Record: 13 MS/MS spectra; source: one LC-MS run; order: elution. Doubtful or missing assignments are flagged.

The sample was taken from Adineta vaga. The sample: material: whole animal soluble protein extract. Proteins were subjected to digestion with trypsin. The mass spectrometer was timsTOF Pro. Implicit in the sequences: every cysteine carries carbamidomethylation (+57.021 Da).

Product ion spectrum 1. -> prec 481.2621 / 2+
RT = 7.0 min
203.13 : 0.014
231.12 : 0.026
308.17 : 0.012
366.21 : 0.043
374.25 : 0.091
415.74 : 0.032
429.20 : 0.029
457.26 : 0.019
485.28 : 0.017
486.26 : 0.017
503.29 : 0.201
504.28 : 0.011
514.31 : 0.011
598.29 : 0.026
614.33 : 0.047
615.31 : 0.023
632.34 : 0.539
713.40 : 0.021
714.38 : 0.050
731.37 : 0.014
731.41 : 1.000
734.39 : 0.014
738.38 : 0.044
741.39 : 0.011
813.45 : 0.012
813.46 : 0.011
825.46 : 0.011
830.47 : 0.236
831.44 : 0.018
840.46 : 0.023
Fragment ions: 231.12 b2; 366.21 y6++; 374.25 y3; 415.74 y7++; 429.20 internal VEEA; 485.28 y4-H2O; 486.26 y4-NH3; 503.29 y4; 614.33 y5-H2O; 615.31 y5-NH3; 632.34 y5; 713.40 y6-H2O; 714.38 y6-NH3; 731.41 y6; 813.45 y7-NH3; 830.47 y7
Putative IDs:
1) MVVEEAKR: very high
Mods: none | Monoisotopic mass: 960.5063 Da | Precursor neutral mass: 960.510 Da | Order not shown by the fragments: A6-R8

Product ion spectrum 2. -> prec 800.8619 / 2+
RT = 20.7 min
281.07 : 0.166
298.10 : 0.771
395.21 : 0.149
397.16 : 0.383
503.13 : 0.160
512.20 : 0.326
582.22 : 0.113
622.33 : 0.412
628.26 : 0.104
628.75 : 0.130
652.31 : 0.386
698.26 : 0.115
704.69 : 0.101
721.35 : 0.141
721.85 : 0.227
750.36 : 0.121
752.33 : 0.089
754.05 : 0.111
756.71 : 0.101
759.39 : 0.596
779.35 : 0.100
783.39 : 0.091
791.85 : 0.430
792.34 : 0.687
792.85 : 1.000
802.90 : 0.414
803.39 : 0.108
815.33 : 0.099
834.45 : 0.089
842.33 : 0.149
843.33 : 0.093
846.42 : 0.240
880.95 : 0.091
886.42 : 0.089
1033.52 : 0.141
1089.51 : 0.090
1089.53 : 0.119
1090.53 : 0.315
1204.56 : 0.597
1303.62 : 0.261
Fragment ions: 298.10 b2; 397.16 b3; 512.20 b4; 622.33 y5; 628.75 b10++; 652.31 y11++; 759.39 y6; 791.85 prec-H2O++; 792.34 prec-NH3++; 792.85 prec-NH3++ 13C; 842.33 b7; 1089.53 y9; 1204.56 y10; 1303.62 y11
Putative IDs:
1) CHVDGCIHNYVAR: very high
Mods: only the fixed ones | Monoisotopic mass: 1599.7035 Da | Precursor neutral mass: 1599.709 Da | Order not shown by the fragments: C1-H2, G5-I7, N9-Y10, V11-R13

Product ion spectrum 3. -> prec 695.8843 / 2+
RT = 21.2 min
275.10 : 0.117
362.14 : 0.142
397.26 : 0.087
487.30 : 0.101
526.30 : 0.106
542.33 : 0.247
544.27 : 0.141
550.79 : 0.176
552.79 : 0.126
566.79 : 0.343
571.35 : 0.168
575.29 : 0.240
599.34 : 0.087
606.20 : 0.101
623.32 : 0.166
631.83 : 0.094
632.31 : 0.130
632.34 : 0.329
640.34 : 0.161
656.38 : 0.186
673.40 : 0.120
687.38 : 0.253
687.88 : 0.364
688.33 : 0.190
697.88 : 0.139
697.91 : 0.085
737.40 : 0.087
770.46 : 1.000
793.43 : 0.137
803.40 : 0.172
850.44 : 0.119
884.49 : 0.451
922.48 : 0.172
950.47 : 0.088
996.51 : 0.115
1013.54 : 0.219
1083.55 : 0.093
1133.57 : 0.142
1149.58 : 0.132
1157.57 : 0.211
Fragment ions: 397.26 y3; 526.30 y4; 575.29 y9++; 623.32 y5-NH3; 631.83 y10++; 640.34 y5; 803.40 y6; 950.47 y7; 1149.58 y9
Putative IDs:
1) KIAQFYNEHLK: very high
Mods: none | Monoisotopic mass: 1389.7405 Da | Precursor neutral mass: 1389.754 Da | Order not shown by the fragments: A3-Q4, H9-K11

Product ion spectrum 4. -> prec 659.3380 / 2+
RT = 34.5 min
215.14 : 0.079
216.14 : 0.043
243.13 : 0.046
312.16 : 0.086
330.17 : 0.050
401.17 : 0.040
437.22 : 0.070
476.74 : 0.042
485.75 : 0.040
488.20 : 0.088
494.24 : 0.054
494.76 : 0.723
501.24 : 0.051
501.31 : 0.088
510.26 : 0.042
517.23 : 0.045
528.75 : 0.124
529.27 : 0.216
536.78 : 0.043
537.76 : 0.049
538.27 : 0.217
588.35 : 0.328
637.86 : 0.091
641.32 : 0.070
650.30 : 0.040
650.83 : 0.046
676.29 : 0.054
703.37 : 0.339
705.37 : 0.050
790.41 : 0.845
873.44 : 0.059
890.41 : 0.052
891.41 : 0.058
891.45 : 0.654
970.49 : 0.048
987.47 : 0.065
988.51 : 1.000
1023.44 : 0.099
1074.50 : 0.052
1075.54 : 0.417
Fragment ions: 215.14 a2; 243.13 b2; 312.16 b3-H2O; 330.17 b3; 401.17 internal PTSD; 437.22 y8-H2O++; 485.75 y9-H2O++; 488.20 internal PTSDS; 494.76 y9++; 501.31 y4; 529.27 y10-H2O++; 538.27 y10++; 588.35 y5; 703.37 y6; 790.41 y7; 873.44 y8-H2O; 891.45 y8; 970.49 y9-H2O; 988.51 y9; 1075.54 y10
Putative IDs:
1) ELSPTSDSNLVR: very high
Mods: none | Monoisotopic mass: 1316.6572 Da | Precursor neutral mass: 1316.661 Da | Order not shown by the fragments: E1-L2, N9-R12

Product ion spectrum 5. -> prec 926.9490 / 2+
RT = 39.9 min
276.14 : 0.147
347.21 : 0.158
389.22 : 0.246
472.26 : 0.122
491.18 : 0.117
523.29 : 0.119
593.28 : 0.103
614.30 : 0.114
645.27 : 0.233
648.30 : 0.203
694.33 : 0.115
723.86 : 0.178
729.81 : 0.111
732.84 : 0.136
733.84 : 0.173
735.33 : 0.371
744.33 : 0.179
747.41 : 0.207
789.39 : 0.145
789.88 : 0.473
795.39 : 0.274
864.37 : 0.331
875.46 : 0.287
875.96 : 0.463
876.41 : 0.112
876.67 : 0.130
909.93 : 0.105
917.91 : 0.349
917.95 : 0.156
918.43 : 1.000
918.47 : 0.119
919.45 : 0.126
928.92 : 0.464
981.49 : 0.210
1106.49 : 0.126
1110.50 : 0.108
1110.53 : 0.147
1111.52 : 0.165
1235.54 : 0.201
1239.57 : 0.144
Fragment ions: 276.14 b2; 347.21 y3; 389.22 b3; 472.26 b4-H2O; 648.30 y6; 732.84 y13++; 735.33 y7; 747.41 b6; 789.39 y14++; 864.37 y8; 917.95 prec-H2O++; 918.43 prec-NH3++; 1106.49 y10; 1235.54 y11
Putative IDs:
1) FQITKEELESGEDTAR: very high
Mods: none | Monoisotopic mass: 1851.8850 Da | Precursor neutral mass: 1851.883 Da | Order not shown by the fragments: F1-Q2, T4-K5, E7-L8, G11-D13, T14-R16

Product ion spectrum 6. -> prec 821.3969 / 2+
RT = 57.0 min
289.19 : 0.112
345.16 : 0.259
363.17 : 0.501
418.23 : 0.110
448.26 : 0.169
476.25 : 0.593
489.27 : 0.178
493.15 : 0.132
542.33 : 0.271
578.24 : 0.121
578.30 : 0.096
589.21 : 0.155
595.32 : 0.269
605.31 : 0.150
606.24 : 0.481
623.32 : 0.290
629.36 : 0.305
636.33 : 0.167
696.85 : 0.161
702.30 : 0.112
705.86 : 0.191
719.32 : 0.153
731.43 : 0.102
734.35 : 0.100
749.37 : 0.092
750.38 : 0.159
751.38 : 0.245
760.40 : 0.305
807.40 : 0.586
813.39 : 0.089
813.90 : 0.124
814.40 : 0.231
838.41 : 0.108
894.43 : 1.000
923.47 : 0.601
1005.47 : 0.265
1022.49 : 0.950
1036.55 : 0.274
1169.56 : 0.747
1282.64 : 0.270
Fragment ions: 493.15 b4; 542.33 y5; 578.24 a5; 589.21 b5-NH3; 606.24 b5; 629.36 y6; 702.30 b6-NH3; 719.32 b6; 760.40 y7; 923.47 y8; 1036.55 y9
Putative IDs:
1) CMSNLIYMSPAVQK: high
Mods: only the fixed ones | Monoisotopic mass: 1640.7725 Da | Precursor neutral mass: 1640.779 Da | Order not shown by the fragments: C1-N4, P10-K14

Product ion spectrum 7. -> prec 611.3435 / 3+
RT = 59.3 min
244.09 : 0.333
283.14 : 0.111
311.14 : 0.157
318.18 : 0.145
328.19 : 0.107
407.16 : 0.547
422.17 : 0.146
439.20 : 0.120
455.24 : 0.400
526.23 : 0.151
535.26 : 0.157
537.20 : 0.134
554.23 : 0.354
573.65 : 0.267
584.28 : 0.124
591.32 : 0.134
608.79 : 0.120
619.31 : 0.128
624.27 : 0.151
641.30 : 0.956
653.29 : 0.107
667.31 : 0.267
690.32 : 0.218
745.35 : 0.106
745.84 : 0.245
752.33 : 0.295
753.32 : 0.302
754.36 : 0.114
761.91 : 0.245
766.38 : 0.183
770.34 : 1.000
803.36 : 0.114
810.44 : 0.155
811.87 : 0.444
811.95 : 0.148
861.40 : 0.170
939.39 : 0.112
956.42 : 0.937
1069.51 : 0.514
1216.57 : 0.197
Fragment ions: 573.65 y16+++; 761.91 y14++; 810.44 y7
Putative IDs:
1) IPVLEIDGGKYTIAQSK: low
Precursor neutral mass: 1831.009 Da

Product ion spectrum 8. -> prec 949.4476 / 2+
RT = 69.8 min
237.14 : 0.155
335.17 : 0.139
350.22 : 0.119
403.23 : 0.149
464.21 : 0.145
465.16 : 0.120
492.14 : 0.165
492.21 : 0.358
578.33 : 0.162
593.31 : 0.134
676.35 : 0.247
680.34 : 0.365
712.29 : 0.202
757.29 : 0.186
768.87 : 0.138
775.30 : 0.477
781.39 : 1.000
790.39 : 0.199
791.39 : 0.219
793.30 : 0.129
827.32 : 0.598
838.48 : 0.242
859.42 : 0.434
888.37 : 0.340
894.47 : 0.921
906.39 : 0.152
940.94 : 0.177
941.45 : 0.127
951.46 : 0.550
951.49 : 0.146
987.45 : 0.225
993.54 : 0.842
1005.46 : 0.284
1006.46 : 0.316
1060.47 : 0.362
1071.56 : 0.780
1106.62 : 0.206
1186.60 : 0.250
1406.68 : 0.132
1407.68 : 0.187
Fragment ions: 403.23 y3; 464.21 a5; 465.16 internal EGYD; 492.21 b5; 676.35 y5; 712.29 b7; 790.39 y6; 827.32 b8; 940.94 prec-NH3++; 1071.56 y9; 1186.60 y10; 1406.68 y12; 1407.68 y12 13C
Putative IDs:
1) YAGAEGYDPALNCLLDR: high
Mods: only the fixed ones | Monoisotopic mass: 1896.8676 Da | Precursor neutral mass: 1896.881 Da | Order not shown by the fragments: Y1-E5, G6-Y7, P9-L11, C13-L14, L15-R17
Another precursor seems to contribute: ISDCESTIVITSDFGVR (2+, m/z 949.96): 593.31 y5; 680.34 y6; 781.39 y7; 894.47 y8; 906.39 b8; 993.54 y9; 1005.46 b9; 1106.62 y10

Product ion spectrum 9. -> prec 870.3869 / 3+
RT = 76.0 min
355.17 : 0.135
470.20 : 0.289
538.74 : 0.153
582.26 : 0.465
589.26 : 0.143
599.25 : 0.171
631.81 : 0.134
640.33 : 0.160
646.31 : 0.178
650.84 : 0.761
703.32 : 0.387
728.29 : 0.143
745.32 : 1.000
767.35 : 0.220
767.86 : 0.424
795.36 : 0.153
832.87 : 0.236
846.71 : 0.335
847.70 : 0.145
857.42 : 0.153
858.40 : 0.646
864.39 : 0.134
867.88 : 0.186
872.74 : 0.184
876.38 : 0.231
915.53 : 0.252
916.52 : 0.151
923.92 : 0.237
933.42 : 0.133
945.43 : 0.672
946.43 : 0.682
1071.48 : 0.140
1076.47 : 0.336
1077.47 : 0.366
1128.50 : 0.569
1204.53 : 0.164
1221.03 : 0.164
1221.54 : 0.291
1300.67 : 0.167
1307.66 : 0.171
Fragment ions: 355.17 b3; 470.20 b4; 538.74 b9++; 582.26 y4; 589.26 b10++; 599.25 b5; 703.32 b12++; 728.29 b6; 745.32 y5; 767.35 b13++; 832.87 b14++; 846.71 y20+++; 858.40 y6; 864.39 prec-H2O+++; 867.88 b15-NH3++; 876.38 b15++; 923.92 b16-H2O++; 945.43 y7; 946.43 y7 13C; 1076.47 b9; 1077.47 b9 13C; 1204.53 y9; 1221.03 y19++; 1221.54 y19++ 13C
Putative IDs:
1) APWDEEGKYTLDQMSIYYEDR: very high
Mods: none | Monoisotopic mass: 2608.1428 Da | Precursor neutral mass: 2608.139 Da | Order not shown by the fragments: G7-Y9, L11-D12, Y18-R21

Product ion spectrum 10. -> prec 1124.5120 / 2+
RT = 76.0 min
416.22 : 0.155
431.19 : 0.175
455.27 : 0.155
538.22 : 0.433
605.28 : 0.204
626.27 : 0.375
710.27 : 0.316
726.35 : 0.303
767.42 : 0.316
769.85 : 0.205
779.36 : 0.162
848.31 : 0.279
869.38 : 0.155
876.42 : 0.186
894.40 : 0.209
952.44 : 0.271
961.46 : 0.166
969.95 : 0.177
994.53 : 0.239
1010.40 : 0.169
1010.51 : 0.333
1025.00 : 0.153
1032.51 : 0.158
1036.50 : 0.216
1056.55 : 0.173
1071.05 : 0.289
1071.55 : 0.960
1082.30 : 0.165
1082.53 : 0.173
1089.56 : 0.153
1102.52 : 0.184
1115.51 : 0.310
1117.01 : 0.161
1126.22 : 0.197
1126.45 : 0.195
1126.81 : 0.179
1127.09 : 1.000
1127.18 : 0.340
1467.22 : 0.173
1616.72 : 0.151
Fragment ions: 455.27 y4-H2O; 538.22 b5; 710.27 b7; 767.42 y6; 969.95 y17++; 1010.40 b9; 1010.51 y9; 1115.51 prec-H2O++
Putative IDs:
1) GHDDLGDHYLDAGDFFNAIR: high
Mods: none | Monoisotopic mass: 2246.9981 Da | Precursor neutral mass: 2247.009 Da | Order not shown by the fragments: G1-D3, D4-L5, G6-D7, H8-Y9, L10-D11, A12-D14, F15-R20

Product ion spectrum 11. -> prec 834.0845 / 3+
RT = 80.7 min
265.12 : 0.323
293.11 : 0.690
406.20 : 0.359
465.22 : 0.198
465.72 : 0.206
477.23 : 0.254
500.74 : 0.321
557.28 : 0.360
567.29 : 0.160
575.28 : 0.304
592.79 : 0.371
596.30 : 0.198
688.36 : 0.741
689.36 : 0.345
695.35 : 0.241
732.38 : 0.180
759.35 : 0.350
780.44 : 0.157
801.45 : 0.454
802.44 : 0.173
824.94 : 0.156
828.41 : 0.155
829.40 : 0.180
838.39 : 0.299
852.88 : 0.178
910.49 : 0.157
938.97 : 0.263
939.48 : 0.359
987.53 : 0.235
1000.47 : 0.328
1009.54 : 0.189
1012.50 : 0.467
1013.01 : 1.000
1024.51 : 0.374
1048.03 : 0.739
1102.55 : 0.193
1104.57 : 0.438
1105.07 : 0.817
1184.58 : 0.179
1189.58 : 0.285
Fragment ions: 265.12 a2; 293.11 b2; 406.20 b3; 477.23 b4; 567.29 y4; 695.35 y5; 828.41 prec-NH3+++; 838.39 b15-NH3++; 938.97 y16++; 939.48 y16++ 13C; 1012.50 y17++; 1013.01 y17++ 13C; 1024.51 y8; 1048.03 y18++; 1104.57 y19++; 1105.07 y19++ 13C
Putative IDs:
1) YEIAFNDGKPELVDTLQYAWK: high
Mods: none | Monoisotopic mass: 2499.2322 Da | Precursor neutral mass: 2499.232 Da | Order not shown by the fragments: Y1-E2, N6-V13, D14-L16, Y18-K21

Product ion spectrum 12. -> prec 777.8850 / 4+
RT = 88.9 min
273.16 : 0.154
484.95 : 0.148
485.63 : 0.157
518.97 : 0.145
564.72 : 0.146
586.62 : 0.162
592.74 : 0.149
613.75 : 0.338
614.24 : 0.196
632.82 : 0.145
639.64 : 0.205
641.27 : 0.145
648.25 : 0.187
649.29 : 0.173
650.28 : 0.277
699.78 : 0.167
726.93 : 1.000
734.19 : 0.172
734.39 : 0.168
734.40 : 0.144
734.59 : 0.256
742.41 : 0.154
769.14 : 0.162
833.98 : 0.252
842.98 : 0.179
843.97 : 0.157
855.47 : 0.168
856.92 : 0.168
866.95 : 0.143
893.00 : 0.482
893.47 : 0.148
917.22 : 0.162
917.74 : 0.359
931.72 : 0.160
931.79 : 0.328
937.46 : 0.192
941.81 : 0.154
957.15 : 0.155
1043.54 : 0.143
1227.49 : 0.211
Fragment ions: 484.95 y12+++; 613.75 b9++; 726.93 y12++; 742.41 y6-NH3
Putative IDs:
1) LWEEHWDDDVTETPLIEQLKQELNK: low
Precursor neutral mass: 3107.511 Da

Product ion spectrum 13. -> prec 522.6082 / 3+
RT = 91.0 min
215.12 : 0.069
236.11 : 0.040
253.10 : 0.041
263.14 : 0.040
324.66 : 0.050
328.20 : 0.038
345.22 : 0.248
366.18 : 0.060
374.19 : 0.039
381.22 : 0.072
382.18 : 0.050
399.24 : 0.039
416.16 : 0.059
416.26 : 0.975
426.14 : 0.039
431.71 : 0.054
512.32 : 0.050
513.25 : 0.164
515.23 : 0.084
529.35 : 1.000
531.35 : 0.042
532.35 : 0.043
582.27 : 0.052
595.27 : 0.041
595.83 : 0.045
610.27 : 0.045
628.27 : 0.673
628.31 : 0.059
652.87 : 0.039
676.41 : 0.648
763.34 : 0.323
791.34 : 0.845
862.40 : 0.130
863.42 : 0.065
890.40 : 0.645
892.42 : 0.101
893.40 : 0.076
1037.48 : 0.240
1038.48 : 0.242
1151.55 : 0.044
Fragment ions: 215.12 y2-NH3; 253.10 internal HD; 263.14 internal YV; 328.20 y3-NH3; 345.22 y3; 366.18 internal LHD; 399.24 y4-NH3; 416.16 internal HDY; 416.26 y4; 512.32 y5-NH3; 513.25 b4; 515.23 internal HDYV; 529.35 y5; 610.27 b5-H2O; 628.27 b5; 676.41 y6; 763.34 a6; 791.34 b6; 890.40 b7; 1037.48 b8; 1038.48 b8 13C
Putative IDs:
1) DFLHDYVFLAIGR: very high
Mods: none | Monoisotopic mass: 1564.8038 Da | Precursor neutral mass: 1564.803 Da | Order not shown by the fragments: D1-H4, I11-R13